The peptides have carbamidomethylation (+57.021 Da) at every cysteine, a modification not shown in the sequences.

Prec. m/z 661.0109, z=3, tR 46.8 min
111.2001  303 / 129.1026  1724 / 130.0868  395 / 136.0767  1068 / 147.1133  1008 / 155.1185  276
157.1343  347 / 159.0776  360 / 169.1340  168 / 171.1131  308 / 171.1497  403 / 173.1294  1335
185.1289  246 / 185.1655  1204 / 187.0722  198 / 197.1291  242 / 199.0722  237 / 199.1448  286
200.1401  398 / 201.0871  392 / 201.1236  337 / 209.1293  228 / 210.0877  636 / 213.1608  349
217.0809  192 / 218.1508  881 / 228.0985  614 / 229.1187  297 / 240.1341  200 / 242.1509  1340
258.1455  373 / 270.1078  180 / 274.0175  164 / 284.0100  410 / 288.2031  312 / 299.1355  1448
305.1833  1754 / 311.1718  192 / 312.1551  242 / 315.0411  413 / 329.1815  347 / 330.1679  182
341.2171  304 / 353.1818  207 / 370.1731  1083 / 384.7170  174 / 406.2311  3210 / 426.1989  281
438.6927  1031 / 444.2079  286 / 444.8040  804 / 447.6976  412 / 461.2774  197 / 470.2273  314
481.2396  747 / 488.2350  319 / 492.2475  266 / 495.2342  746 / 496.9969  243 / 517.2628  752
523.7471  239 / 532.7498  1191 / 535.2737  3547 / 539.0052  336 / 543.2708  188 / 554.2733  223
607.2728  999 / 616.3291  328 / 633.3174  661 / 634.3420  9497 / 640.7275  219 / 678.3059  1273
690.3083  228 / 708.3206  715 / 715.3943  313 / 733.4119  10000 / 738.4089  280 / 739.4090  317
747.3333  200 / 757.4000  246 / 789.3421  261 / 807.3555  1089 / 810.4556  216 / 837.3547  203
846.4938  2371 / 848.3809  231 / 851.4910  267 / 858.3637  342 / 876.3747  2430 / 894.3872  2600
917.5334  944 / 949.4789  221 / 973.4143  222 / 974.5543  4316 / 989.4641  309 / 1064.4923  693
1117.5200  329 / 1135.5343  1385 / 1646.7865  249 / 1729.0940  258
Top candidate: DAKEYAESIGAIVVETSAK
Confidence in the match: confident, 99%
Other possibilities: -
PTMs: none; Molecular formula: C86H141N21O32; Calculated mass: 1980.0052 Da; Share of listed intensity explained: 80%; Protein: Ras-related protein Rab-31 (RAB31, Q13636); Taxon: Homo sapiens; Stretches of unproven order: D1-A2, K3-E4
Assigned peaks:
733.4119  y7+
634.3420  y6+
974.5543  y10+
535.2737  y5+
406.2311  y4+
894.3872  b8+
876.3747  b8-H2O+
846.4938  y8+
305.1833  y3+
129.1026  y1-H2O+
1135.5343  b11+
242.1509  internal IGA
678.3059  b6+
185.1655  internal IV-CO
532.7498  b10++
807.3555  b7+
136.0767  imm. Y
438.6927  b8-H2O++
147.1133  y1+
607.2728  b5+
917.5334  y9+
218.1508  y2+
517.2628  y5-H2O+
495.2342  b9-H2O++
1064.4923  b10+
447.6976  b8++
171.1497  internal VV-CO
200.1401  y2-H2O+
130.0868  y1-NH3+
201.0871  internal AE
258.1455  internal KE
159.0776  a2+
213.1608  internal IV
157.1343  internal AI-CO
329.1815  internal AKE
201.1236  y2-NH3+
1117.5200  b11-H2O+
616.3291  y6-H2O+
715.3943  y7-H2O+
989.4641  b9-H2O+
171.1131  internal IG
341.2171  internal GAIV
229.1187  internal VE
444.2079  b4+
199.1448  internal VV
426.1989  b4-H2O+
492.2475  internal AKEY
789.3421  b7-H2O+
185.1289  internal AI
312.1551  internal ESI-H2O
523.7471  b10-H2O++
199.0722  internal ES-H2O
240.1341  internal KE-H2O
187.0722  b2+
217.0809  internal ES
311.1718  internal AKE-H2O
330.1679  internal ESI

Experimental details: Species: Homo sapiens. Digested with trypsin. The experiment used HCD for fragmentation.